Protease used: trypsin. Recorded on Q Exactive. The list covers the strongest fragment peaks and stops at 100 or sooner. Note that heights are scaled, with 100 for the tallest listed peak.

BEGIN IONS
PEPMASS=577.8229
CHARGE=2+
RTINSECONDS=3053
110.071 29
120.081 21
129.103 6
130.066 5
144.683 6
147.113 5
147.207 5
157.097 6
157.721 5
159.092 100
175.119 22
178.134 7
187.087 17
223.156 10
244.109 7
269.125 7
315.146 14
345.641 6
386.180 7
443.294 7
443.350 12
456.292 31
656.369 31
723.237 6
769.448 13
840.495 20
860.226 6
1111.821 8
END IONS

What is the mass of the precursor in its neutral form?
Evaluating 2 × (m/z − 1.00728) gives 1153.631 Da.

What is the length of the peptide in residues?
Number of residues: 11.

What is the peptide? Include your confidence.
  AGWAIAEPIAR	secure, 99%

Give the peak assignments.
  175.119 y1
  456.292 y4
  656.369 y6
  769.448 y7
  840.495 y8
  315.146 b3
  386.180 b4
  244.109 int GW
  159.092 Imm-W